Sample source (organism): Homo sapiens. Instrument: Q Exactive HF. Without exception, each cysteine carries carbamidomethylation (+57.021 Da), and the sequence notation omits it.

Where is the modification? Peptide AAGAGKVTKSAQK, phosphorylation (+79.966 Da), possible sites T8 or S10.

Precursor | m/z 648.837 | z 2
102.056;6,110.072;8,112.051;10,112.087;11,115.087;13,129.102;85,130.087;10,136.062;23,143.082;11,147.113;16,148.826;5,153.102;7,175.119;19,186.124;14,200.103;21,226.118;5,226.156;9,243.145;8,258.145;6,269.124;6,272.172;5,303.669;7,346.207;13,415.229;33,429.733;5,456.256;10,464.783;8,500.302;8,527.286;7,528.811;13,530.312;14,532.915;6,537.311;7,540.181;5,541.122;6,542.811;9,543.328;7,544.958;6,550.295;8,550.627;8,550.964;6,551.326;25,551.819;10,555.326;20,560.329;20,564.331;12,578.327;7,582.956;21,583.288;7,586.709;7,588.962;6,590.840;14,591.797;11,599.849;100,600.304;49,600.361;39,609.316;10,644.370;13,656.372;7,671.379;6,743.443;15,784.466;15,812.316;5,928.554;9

site: S10 | peptide: AAGAGKVTKS[Phospho]AQK. It is S10, and not T8, that fits b8+ at 656.372 and b9+ at 784.466.

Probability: 0.99
Interpreted peaks: 147.113 y1+ | 346.207 y3+ | 143.082 b2+ | 200.103 b3+ | 456.256 b6+ | 555.326 b7+ | 656.372 b8+ | 784.466 b9+ | 129.102 y1-H2O+ | 130.087 y1-NH3+ | 258.145 y2-NH3+ | 415.229 y4-H3PO4+ | 543.328 y5-H3PO4+ | 644.370 y6-H3PO4+ | 743.443 y7-H3PO4+ | 928.554 y9-H3PO4+ | 464.783 y9-H3PO4++ | 500.302 y10-H3PO4++ | 528.811 y11-H3PO4++ | 564.331 y12-H3PO4++ | 537.311 b7-H2O+ | 115.087 a2+ | 599.849 prec-H3PO4++ | 186.124 int(GK) | 600.361 prec-H3PO4++ M+1